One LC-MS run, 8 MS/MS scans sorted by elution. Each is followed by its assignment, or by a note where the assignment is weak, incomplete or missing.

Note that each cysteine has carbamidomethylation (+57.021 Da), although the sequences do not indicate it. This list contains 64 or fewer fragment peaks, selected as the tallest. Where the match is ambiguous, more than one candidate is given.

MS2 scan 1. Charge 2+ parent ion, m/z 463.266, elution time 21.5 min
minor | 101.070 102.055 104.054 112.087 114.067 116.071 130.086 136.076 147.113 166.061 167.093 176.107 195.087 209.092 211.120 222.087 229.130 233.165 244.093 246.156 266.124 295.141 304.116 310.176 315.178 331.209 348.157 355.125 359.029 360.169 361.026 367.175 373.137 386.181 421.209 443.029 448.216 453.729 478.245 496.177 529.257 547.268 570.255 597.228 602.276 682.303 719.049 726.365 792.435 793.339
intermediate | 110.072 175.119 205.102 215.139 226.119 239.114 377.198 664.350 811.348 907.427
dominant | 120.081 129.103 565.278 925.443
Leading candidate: unassigned
Some peaks fit a peptide that may have been co-isolated: FTHQDDNSNKVSTMAR/4 at m/z 463.47, with 175.12 (y1), 246.16 (y2), 377.20 (y3), 386.18 (b3), 478.25 (y4), 565.28 (y5), 792.44 (y7)

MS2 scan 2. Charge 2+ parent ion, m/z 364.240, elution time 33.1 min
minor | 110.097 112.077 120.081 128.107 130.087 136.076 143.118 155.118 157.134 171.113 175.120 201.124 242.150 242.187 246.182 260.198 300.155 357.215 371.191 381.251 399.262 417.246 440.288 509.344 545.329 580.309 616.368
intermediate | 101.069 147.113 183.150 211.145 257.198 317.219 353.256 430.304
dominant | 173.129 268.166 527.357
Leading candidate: TVPIGLK
Match probability: 0.90
Not ruled out: none close
Monoisotopic mass: 726.4640 Da
Interpreted peaks: 130.09 (y1-NH3), 143.12 (IG-CO internal), 147.11 (y1), 171.11 (IG internal), 173.13 (a2), 183.15 (PI-CO internal), 201.12 (b2), 211.15 (PI internal), 242.19 (y2-H2O), 260.20 (y2), 268.17 (PIG internal), 317.22 (y3), 381.25 (PIGL internal), 430.30 (y4), 527.36 (y5)

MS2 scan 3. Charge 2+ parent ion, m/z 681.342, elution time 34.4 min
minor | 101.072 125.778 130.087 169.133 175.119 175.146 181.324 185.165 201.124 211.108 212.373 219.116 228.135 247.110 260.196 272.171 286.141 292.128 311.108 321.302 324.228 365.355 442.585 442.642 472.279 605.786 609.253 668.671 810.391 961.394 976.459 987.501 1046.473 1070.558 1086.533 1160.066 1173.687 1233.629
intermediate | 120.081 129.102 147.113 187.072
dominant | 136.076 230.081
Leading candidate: not identified

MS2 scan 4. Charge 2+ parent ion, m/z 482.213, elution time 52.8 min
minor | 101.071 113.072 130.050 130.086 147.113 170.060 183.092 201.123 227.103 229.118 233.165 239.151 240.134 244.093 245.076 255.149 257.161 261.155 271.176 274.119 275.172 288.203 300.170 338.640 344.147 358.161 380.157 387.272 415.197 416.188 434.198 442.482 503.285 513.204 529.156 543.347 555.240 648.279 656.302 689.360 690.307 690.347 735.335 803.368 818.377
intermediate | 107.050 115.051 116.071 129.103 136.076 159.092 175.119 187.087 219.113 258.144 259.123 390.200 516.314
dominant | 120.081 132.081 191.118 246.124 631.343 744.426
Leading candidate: unassigned

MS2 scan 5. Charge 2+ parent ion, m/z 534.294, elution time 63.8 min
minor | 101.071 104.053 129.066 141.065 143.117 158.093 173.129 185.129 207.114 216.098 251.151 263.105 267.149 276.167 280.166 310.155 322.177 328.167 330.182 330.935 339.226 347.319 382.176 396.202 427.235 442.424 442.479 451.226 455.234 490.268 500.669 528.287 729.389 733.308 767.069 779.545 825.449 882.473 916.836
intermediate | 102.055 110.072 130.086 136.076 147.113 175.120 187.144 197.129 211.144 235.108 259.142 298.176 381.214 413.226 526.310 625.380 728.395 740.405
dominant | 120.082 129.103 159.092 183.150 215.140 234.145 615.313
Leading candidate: ELPLSFFSK
Match probability: 0.98
Not ruled out: none close
Monoisotopic mass: 1066.5699 Da
Protein: ABC transporter ATP-binding protein (FUT82_03055, A0A0B7GZ12)
Interpreted peaks: 102.06 (a1), 120.08 (imm. F), 129.10 (y1-H2O), 130.09 (y1-NH3), 147.11 (y1), 215.14 (a2), 234.15 (y2), 280.17 (PLS-H2O internal), 298.18 (PLS internal), 322.18 (b3-H2O), 381.21 (y3), 382.18 (SFF internal), 413.23 (y7^2+), 528.29 (y4), 615.31 (y5), 728.40 (y6), 825.45 (y7)

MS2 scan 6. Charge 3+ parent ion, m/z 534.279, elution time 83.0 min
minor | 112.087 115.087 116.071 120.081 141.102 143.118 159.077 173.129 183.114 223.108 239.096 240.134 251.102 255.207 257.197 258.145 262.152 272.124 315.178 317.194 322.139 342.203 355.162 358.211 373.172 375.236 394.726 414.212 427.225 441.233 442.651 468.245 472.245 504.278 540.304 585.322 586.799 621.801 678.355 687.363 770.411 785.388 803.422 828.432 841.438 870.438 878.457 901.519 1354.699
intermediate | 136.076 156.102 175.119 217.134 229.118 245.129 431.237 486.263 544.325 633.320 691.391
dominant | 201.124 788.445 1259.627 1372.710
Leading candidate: SLGDVKPEQEETLR
Match probability: 0.35
Not ruled out: none close
Interpreted peaks: 112.09 (imm. R-NH3), 173.13 (a2), 175.12 (y1), 183.11 (b2-H2O), 201.12 (b2), 240.13 (b3-H2O), 258.15 (b3), 272.12 (GDV internal), 355.16 (b4-H2O), 373.17 (b4), 472.25 (b5)
Probably mixed in: VTGVDLILPFLNAAR/3 at m/z 533.65, with 317.19 (y3), 431.24 (y4), 544.33 (y5), 585.32 (b6), 691.39 (y6), 788.45 (y7)

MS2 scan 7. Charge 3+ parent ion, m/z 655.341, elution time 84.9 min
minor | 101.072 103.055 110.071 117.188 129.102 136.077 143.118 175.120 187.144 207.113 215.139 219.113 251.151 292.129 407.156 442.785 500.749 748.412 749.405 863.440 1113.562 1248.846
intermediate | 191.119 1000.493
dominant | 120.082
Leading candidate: no reliable match

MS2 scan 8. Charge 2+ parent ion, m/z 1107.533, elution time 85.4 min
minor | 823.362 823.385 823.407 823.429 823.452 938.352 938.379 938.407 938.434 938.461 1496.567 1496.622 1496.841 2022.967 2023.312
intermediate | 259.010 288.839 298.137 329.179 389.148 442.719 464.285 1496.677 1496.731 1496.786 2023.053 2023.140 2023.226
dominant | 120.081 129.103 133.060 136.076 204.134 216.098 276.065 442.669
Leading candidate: no peptide assigned

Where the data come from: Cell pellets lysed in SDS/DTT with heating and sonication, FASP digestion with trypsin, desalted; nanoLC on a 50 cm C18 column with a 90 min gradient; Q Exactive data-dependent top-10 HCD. Digested with trypsin. Mass spectrometer used: Q Exactive.